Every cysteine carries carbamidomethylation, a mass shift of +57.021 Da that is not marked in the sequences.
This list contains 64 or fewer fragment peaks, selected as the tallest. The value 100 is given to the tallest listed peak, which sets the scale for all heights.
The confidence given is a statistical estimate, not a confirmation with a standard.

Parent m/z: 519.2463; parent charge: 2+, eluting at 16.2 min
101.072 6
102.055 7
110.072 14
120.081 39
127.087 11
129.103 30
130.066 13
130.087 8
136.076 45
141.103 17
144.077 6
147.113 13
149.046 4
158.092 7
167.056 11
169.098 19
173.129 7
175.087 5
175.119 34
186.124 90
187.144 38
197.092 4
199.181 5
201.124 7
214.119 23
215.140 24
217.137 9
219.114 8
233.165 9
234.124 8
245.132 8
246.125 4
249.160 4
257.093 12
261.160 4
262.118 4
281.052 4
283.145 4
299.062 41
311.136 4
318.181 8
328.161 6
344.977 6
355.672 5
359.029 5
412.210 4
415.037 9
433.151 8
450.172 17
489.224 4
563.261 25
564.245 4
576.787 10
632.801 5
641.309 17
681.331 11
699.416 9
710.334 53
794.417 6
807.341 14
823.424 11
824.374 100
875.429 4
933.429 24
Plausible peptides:
#1 NVNFICDR [very high]
Calculated monoisotopic mass: 1036.4760 Da; Backbone bonds with an ion: 5 of 7; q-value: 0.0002; Protein match: Uncharacterized protein (PF3D7_1002900, Q8IK07); Position in protein: 85-92; Organism: Plasmodium falciparum; Order not shown by the fragments: N1-V2, C6-D7
Marked peaks:
120.081	imm(F)
158.092	y1-NH3+
175.119	y1+
186.124	a2+
197.092	b2-NH3+
214.119	b2+
233.165	FI-CO internal
234.124	NF-CO internal
261.160	FI internal
262.118	NF internal
311.136	b3-NH3+
328.161	b3+
355.672	y5++
433.151	y3-NH3+
450.172	y3+
563.261	y4+
710.334	y5+
807.341	y6-NH3+
824.374	y6+

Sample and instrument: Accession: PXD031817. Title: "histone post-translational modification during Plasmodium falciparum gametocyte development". The sample was prepared from Plasmodium falciparum 3D7. Recorded for this sample: strain: 3D7; material: gametocytes; extract: acid-extracted histones, in-gel digest. Digested with trypsin. Instrument: Q Exactive Plus.